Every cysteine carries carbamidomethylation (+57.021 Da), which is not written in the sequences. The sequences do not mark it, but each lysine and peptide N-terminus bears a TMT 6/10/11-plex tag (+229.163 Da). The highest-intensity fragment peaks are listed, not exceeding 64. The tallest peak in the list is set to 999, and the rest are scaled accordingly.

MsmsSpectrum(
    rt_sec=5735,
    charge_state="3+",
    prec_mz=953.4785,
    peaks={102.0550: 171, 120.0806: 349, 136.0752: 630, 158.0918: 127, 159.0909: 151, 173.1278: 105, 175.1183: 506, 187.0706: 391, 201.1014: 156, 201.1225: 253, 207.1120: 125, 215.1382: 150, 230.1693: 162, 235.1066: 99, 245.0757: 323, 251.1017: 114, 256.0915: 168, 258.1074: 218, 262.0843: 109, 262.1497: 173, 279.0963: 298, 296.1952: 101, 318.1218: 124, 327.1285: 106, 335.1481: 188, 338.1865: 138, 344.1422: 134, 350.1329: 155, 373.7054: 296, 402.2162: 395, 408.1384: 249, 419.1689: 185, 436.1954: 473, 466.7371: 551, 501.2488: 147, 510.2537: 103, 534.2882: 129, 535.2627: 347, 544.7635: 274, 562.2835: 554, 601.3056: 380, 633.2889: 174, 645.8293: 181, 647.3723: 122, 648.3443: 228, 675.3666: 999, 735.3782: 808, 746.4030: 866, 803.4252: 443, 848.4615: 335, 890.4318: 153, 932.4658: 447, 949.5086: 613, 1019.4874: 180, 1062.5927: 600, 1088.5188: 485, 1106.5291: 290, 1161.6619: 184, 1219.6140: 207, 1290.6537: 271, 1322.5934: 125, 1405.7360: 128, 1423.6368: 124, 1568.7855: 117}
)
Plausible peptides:
* GSGMIAGESSLAYDEVITISLVTCR, 90%
PTMs: only the fixed ones
Monoisotopic mass: 2857.4404 Da
Precursor error: -9.4 ppm
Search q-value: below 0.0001
Protein: Acetyl-CoA carboxylase 1 (Acaca, Q5SWU9)
Protein's organism: Mus musculus
Observed mass: 2857.414 Da
Labelled peaks:
102.0550: imm. E
136.0752: imm. Y
158.0918: y1-NH3
173.1278: SL-CO internal
175.1183: y1
187.0706: GE internal
201.1225: SL internal
207.1120: AY-CO internal
215.1382: IT internal
230.1693: whole tag
235.1066: AY internal
245.0757: DE internal
251.1017: YD-CO internal
258.1074: AGE internal
262.0843: TC internal
279.0963: YD internal
318.1218: y2-NH3
335.1481: y2
344.1422: DEV internal
350.1329: AYD internal
408.1384: YDE internal
419.1689: y3-NH3
436.1954: y3
534.2882: a4
535.2627: y4
562.2835: b4
647.3723: a5
648.3443: y5
675.3666: b5
735.3782: y6
746.4030: b6
803.4252: b7
848.4615: y7
932.4658: b8
949.5086: y8
1062.5927: y9
1088.5188: b10-H2O
1106.5291: b10
1161.6619: y10
1219.6140: b11
1290.6537: b12
1405.7360: y12
1568.7855: y13

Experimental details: The sample was taken from Mus musculus. The proteins were cleaved with trypsin. The instrument in this experiment was Q Exactive Plus; ions were fragmented by HCD.